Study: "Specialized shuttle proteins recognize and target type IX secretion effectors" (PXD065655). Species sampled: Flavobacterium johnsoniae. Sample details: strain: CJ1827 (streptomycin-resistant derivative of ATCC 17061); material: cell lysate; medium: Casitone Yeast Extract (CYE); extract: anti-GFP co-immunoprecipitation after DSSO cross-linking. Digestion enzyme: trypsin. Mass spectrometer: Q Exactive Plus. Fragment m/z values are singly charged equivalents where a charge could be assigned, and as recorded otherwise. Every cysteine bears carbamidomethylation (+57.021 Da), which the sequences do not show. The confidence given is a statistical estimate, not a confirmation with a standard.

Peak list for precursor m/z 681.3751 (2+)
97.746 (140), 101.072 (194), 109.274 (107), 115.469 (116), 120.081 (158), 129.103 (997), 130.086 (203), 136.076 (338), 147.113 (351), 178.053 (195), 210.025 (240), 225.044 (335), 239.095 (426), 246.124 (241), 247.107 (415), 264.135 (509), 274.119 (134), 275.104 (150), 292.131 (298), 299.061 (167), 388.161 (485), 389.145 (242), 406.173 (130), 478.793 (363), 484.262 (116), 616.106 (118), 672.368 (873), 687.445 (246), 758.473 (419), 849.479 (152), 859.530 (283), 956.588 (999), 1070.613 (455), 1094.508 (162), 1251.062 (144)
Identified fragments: 147.113 = y1, 687.445 = y6, 758.473 = y7, 859.530 = y8, 956.588 = y9, 478.793 = y9^2, 1070.613 = y10, 292.131 = b2, 406.173 = b3, 129.103 = y1-H2O, 130.086 = y1-NH3, 274.119 = b2-H2O, 275.104 = b2-NH3, 388.161 = b3-H2O, 389.145 = b3-NH3, 101.072 = a1, 264.135 = a2, 672.368 = parent-H2O^2, 136.076 = immonium Y
Proposed peptide: QYNPTAIADLKK
Match confidence: almost certain, 99%
Alternative assignments: none in contention
Theoretical neutral mass: 1360.7351 Da
Precursor error: +0.4 ppm
Explained intensity: 70%
Cleavages seen: 6 of 11
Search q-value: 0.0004
Residues whose order the peaks leave open: Q1-Y2, I7-K11